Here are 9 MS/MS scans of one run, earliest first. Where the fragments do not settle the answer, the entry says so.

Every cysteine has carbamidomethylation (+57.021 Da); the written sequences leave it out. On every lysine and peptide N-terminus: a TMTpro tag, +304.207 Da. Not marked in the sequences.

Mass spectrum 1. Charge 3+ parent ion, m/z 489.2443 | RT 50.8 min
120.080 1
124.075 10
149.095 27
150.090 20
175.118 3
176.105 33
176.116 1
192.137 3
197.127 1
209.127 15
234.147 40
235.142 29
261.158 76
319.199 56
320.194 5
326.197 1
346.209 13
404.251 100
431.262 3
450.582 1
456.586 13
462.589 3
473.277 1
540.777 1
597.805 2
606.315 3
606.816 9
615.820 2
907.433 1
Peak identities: 175.118 y1 +R; 473.277 y4 +QGI; 907.433 y8-H3PO4; 540.777 b7-H3PO4²⁺; 456.586 p-H3PO4³⁺; 120.080 imm. F
Match: RSMS[+79.9663]FQGIR
How sure: 65%
Other candidates: RS[+79.9663]MSFQGIR (25%)

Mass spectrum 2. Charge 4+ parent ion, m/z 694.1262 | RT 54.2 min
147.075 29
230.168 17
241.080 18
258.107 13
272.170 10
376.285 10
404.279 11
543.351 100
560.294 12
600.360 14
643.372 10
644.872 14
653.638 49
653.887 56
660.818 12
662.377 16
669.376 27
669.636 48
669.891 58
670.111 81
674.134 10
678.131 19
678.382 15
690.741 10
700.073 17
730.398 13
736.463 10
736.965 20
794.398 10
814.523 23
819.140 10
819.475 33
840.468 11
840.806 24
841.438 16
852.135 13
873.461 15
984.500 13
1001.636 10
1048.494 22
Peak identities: 272.170 y2 +PR; 1001.636 y6; 814.523 y9²⁺ +PPK; 543.351 y9³⁺; 404.279 b1 +V; 794.398 b5; 730.398 b5-CH4SO; 1048.494 b8-H3PO4; 376.285 a1; 669.636 p-H3PO4⁴⁺; 678.131 p-CH4SO⁴⁺; 258.107 ADA internal; 669.891 p-H3PO4⁴⁺ M+1; 678.382 p-CH4SO⁴⁺ M+1
Match: VGM[+15.9949]ADANS[+79.9663]PPKPLSKPR
How sure: 90%
Other candidates: none
Protein's organism: Homo sapiens

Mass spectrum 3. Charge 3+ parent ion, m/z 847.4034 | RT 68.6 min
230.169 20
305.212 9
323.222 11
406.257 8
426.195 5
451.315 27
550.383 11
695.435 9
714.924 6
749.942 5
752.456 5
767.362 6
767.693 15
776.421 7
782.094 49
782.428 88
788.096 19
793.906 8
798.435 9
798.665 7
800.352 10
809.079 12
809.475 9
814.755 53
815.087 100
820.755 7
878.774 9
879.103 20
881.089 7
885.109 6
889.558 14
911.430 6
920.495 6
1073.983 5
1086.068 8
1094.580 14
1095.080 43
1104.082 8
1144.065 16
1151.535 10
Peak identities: 451.315 y1 +K; 695.435 y3 +PF; 752.456 y4 +G; 809.475 y5 +G; 749.942 y9²⁺; 406.257 b1 +T; 814.755 p-H3PO4³⁺; 305.212 intact tag; 815.087 p-H3PO4³⁺ M+1
Match: TGMGS[+79.9663]GS[+79.9663]AGKEGGPFK
How sure: 85%
Other candidates: none

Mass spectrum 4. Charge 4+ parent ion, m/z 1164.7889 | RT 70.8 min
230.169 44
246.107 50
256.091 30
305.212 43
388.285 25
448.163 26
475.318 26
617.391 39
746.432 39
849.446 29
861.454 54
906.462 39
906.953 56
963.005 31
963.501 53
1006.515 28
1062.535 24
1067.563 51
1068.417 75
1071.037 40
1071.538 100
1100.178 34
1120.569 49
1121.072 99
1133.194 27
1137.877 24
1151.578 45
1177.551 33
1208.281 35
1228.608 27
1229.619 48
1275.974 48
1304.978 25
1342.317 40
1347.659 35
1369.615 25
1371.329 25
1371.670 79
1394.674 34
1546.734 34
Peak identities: 475.318 b2 +GL; 617.391 b4 +AA; 746.432 b5 +E; 861.454 b6 +D; 1062.535 b9 +SGG; 1177.551 b10 +D; 906.462 b13²⁺ +SKD; 963.005 b14²⁺ +L; 1006.515 b15²⁺ +S; 1071.037 b16²⁺ +E; 1120.569 b17²⁺ +V; 1228.608 b19²⁺ +SE; 246.107 y3-H3PO4; 448.163 y5-H3PO4; 1369.615 y11-H3PO4; 305.212 intact tag; 963.501 b14²⁺ M+1; 1071.538 b16²⁺ M+1; 1121.072 b17²⁺ M+1
Match: GLAAEDSGGDSKDLSEVSETTESTDVKDSSEASDS[+79.9663]AS
How sure: 30%
Other candidates: GLAAEDSGGDSKDLSEVSETTESTDVKDSSEASDSAS[+79.9663] (25%); GLAAEDSGGDSKDLSEVSETTESTDVKDSSEAS[+79.9663]DSAS (10%); GLAAEDSGGDSKDLSEVSETTESTDVKDSS[+79.9663]EASDSAS (5%)

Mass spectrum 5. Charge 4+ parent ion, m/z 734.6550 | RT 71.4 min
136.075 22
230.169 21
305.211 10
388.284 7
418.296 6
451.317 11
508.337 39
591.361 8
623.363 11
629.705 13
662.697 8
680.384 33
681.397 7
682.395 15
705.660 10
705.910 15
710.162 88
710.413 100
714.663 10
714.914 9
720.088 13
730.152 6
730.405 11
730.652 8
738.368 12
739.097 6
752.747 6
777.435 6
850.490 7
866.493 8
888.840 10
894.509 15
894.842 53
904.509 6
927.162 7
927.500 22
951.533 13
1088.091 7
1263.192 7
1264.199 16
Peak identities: 451.317 y1 +K; 508.337 y2 +G; 623.363 y3 +D; 680.384 y4 +G; 850.490 y6 +GL; 951.533 y7 +T; 418.296 b1 +I; 752.747 b12³⁺; 710.162 p-H3PO4⁴⁺; 730.152 p-H2O⁴⁺; 730.405 p-NH3⁴⁺; 305.211 intact tag; 710.413 p-H3PO4⁴⁺ M+1; 730.652 p-NH3⁴⁺ M+1
Match: IKEKGSFS[+79.9663]DTGLGDGK
How sure: 45%
Other candidates: IKEKGS[+79.9663]FSDTGLGDGK (45%)
Protein's organism: Homo sapiens

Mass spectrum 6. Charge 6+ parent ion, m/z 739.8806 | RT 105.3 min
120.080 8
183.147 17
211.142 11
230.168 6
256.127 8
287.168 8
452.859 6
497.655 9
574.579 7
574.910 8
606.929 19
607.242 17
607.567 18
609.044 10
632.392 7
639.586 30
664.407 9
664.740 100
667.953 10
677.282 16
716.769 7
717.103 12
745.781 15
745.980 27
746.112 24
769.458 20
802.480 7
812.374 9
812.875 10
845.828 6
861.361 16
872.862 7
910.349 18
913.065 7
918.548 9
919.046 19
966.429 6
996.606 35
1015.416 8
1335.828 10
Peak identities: 745.980 y8²⁺; 497.655 y8³⁺; 632.392 y12³⁺; 996.606 y13²⁺ +P; 664.740 y13³⁺; 716.769 y15³⁺ +GV; 745.781 y16³⁺ +S; 769.458 y17³⁺ +A; 802.480 y18³⁺ +V; 845.828 b12²⁺; 910.349 b13²⁺ +E; 607.242 b13³⁺; 639.586 b14³⁺ +P; 1015.416 b15²⁺ +L; 677.282 b15³⁺; 861.361 b13-H3PO4²⁺; 966.429 b15-H3PO4²⁺; 183.147 PL-CO internal; 211.142 PL internal; 256.127 PAS internal; 120.080 imm. F; 717.103 y15³⁺ M+1; 746.112 y16³⁺ M+1
Match: RHDS[+79.9663]SGSGHS[+79.9663]AFEPLVASGVPASFVPKPGSLKR
How sure: 15%
Other candidates: RHDS[+79.9663]SGS[+79.9663]GHSAFEPLVASGVPASFVPKPGSLKR (15%); RHDSSGS[+79.9663]GHS[+79.9663]AFEPLVASGVPASFVPKPGSLKR (15%); RHDSS[+79.9663]GSGHS[+79.9663]AFEPLVASGVPASFVPKPGSLKR (15%)

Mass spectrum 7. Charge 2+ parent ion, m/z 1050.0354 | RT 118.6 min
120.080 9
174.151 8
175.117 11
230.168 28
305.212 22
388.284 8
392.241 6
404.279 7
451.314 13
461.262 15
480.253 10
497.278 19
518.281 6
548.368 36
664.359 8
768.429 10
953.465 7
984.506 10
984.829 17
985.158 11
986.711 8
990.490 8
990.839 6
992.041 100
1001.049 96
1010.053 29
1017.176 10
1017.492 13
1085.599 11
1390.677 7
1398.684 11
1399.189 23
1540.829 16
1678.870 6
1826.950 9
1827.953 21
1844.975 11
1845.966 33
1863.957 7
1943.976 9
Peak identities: 175.117 y1 +R; 497.278 y5; 768.429 y8 +TVA; 1085.599 y11 +FAV; 1540.829 y16; 392.241 b1 +S; 480.253 y5-NH3; 461.262 b2-H3PO4; 518.281 b3-H3PO4; 1001.049 p-H3PO4²⁺; 120.080 imm. F; 305.212 intact tag
Match: SS[+79.9663]GPTSLFAVTVAPPGAR
How sure: 85%
Other candidates: none

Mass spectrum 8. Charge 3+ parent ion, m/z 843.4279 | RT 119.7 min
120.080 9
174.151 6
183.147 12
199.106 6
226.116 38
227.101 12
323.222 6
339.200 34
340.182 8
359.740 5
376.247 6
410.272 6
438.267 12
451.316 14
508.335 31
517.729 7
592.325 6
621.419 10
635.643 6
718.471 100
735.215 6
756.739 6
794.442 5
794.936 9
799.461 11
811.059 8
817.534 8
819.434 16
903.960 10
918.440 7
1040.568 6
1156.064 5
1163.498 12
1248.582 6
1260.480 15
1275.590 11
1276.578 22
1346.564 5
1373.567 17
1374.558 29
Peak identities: 451.316 y1 +K; 508.335 y2 +G; 621.419 y3 +I; 718.471 y4 +P; 359.740 y4²⁺; 817.534 y5 +V; 376.247 b1 +A; 1260.480 b8; 1373.567 b9 +I; 918.440 b6-H3PO4; 1275.590 b9-H3PO4; 226.116 PQ internal; 339.200 IPQ internal; 340.182 EIP internal; 438.267 PQLV internal
Match: ATNES[+79.9663]EDEIPQLVPIGK
How sure: 75%
Other candidates: AT[+79.9663]NESEDEIPQLVPIGK (15%)
Protein's organism: Homo sapiens

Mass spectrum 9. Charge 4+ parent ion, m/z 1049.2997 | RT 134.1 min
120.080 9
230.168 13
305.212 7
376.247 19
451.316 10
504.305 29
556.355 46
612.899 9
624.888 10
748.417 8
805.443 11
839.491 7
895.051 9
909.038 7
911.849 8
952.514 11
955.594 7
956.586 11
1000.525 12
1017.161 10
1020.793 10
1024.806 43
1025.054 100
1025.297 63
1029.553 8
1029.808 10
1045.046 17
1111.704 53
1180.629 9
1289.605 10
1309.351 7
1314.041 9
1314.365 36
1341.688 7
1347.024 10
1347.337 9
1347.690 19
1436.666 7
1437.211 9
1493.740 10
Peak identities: 451.316 y1 +K; 1111.704 y4 +PMK; 556.355 y4²⁺; 612.899 y5²⁺ +I; 895.051 y11²⁺; 839.491 y17³⁺; 376.247 b1 +A; 504.305 b2 +Q; 748.417 b4 +PF; 805.443 b5 +G; 952.514 b6 +F; 1180.629 b8 +ID; 1024.806 p-H3PO4⁴⁺; 1045.046 p-NH3⁴⁺; 120.080 imm. F; 305.212 intact tag; 1025.054 p-H3PO4⁴⁺ M+1; 1025.297 p-H3PO4⁴⁺ M+2
Match: AQPFGFIDS[+79.9663]DTDAEEERIPATPVVIPMKK
How sure: 50%
Other candidates: AQPFGFIDSDT[+79.9663]DAEEERIPATPVVIPMKK (20%); AQPFGFIDSDTDAEEERIPAT[+79.9663]PVVIPMKK (20%)
Protein's organism: Homo sapiens

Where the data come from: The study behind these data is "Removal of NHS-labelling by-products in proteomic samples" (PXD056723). Organisms in this study: Homo sapiens and Bos taurus. The study develops a post-labelling treatment to reverse over-labelling of serine, threonine and tyrosine residues by NHS-ester isobaric (TMT) reagents, aiming to improve identification and quantitation. A BSA/casein digest was treated with methanol, ammonium hydroxide, hydroxylamine or methylamine, and TMTpro-labelled Expi293 human cell peptides were quenched with Tris, hydroxylamine or methylamine, then pooled and phospho-enriched to test compatibility with phosphopeptides. Experimental condition: strain: Expi293; material: cell line tryptic peptides; treatment: pooled quench conditions; extract: phosphopeptide enriched (Zr IMAC); pooled channels: Tris, hydroxylamine, methylamine quench. The sample was digested using trypsin. The spectra come from Orbitrap Ascend, and fragmentation was by HCD.